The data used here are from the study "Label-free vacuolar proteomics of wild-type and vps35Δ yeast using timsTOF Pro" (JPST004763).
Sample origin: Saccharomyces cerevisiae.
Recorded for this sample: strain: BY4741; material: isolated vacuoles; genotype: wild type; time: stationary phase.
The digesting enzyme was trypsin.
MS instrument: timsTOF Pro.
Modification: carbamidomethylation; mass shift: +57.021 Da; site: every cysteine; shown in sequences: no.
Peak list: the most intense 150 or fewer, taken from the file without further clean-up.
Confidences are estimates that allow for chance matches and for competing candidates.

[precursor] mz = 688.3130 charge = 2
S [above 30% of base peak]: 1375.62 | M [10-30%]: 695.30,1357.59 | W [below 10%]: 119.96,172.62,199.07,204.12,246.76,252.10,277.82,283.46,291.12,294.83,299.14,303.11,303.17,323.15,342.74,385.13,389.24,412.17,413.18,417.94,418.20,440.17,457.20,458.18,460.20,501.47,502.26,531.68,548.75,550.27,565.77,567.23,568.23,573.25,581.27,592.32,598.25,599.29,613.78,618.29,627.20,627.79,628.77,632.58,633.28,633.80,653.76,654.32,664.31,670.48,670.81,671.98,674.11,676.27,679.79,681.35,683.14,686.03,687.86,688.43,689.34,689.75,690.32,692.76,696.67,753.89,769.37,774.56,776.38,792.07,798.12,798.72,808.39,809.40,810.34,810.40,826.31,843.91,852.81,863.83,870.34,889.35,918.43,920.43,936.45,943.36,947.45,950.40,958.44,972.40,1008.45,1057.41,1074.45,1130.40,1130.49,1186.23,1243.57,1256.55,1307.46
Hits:
1. MNGHQLNYDQR	0.99
Molecular formula: C56H86N20O19S
Calculated mass: 1374.6099 Da
Mass error: +1.1 ppm
Intensity explained: 60%
Bonds covered: 8 of 10
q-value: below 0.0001
Source protein: Uncharacterized protein YMR160W (YMR160W, Q03823)
Measured neutral mass: 1374.611 Da
Order taken from the database: M1-N2, Q10-R11
Fragment assignments: precursor 1375.62; y5 695.30; y6 808.39; y9^2 565.77; y7 936.45; y2 303.17; b3 303.11; y3 418.20; y10-H2O^2 613.78; a4 412.17; b4 440.17; y4 581.27; precursor-NH3^2 679.79; y7-H2O 918.43; y6+i 809.40; a4+i 413.18